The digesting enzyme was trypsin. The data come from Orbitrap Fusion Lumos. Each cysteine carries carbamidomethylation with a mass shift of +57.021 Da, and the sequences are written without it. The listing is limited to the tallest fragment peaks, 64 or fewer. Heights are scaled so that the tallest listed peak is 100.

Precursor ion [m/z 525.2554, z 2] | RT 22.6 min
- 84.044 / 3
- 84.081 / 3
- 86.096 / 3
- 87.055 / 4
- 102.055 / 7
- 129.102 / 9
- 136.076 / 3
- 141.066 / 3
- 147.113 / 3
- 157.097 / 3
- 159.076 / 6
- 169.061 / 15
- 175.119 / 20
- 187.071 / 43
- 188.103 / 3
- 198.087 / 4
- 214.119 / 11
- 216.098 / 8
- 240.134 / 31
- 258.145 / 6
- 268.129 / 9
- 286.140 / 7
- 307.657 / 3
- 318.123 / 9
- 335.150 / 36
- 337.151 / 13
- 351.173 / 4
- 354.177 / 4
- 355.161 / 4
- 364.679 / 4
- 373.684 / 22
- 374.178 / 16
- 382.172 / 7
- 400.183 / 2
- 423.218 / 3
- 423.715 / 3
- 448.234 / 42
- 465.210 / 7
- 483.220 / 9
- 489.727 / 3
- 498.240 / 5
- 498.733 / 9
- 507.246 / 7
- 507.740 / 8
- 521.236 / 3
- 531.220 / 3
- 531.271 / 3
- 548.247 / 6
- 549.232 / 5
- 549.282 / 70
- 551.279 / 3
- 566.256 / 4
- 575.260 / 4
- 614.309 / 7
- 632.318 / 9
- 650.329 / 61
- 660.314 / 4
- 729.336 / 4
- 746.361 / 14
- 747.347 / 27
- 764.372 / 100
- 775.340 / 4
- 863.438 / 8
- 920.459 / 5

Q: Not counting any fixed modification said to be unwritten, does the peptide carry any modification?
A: Negative.

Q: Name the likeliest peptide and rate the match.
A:
  EGVNTTICR 99%

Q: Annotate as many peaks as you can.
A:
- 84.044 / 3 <E-H2O immonium>
- 84.081 / 3 <unassigned>
- 86.096 / 3 <L/I immonium>
- 87.055 / 4 <N immonium>
- 102.055 / 7 <a1+>
- 129.102 / 9 <internal GV-CO>
- 136.076 / 3 <unassigned>
- 141.066 / 3 <unassigned>
- 147.113 / 3 <unassigned>
- 157.097 / 3 <internal GV>
- 159.076 / 6 <a2+>
- 169.061 / 15 <b2-H2O+>
- 175.119 / 20 <y1+>
- 187.071 / 43 <b2+>
- 188.103 / 3 <internal NT-CO>
- 198.087 / 4 <internal NT-H2O>
- 214.119 / 11 <internal VN>
- 216.098 / 8 <internal NT>
- 240.134 / 31 <unassigned>
- 258.145 / 6 <a3+>
- 268.129 / 9 <b3-H2O+>
- 286.140 / 7 <b3+>
- 307.657 / 3 <unassigned>
- 318.123 / 9 <y2-NH3+>
- 335.150 / 36 <y2+>
- 337.151 / 13 <unassigned>
- 351.173 / 4 <unassigned>
- 354.177 / 4 <unassigned>
- 355.161 / 4 <unassigned>
- 364.679 / 4 <unassigned>
- 373.684 / 22 <y6-H2O++>
- 374.178 / 16 <y6-NH3++>
- 382.172 / 7 <b4-H2O+>
- 400.183 / 2 <b4+>
- 423.218 / 3 <y7-H2O++>
- 423.715 / 3 <y7-NH3++>
- 448.234 / 42 <y3+>
- 465.210 / 7 <unassigned>
- 483.220 / 9 <b5-H2O+>
- 489.727 / 3 <unassigned>
- 498.240 / 5 <unassigned>
- 498.733 / 9 <unassigned>
- 507.246 / 7 <unassigned>
- 507.740 / 8 <unassigned>
- 521.236 / 3 <unassigned>
- 531.220 / 3 <unassigned>
- 531.271 / 3 <y4-H2O+>
- 548.247 / 6 <unassigned>
- 549.232 / 5 <unassigned>
- 549.282 / 70 <y4+>
- 551.279 / 3 <unassigned>
- 566.256 / 4 <unassigned>
- 575.260 / 4 <unassigned>
- 614.309 / 7 <unassigned>
- 632.318 / 9 <y5-H2O+>
- 650.329 / 61 <y5+>
- 660.314 / 4 <unassigned>
- 729.336 / 4 <unassigned>
- 746.361 / 14 <y6-H2O+>
- 747.347 / 27 <y6-NH3+>
- 764.372 / 100 <y6+>
- 775.340 / 4 <unassigned>
- 863.438 / 8 <y7+>
- 920.459 / 5 <y8+>

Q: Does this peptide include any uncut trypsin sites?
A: No.

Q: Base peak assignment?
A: m/z 764.372 corresponds to y6+, i.e. the last 6 residues (NTTICR), charge 1+.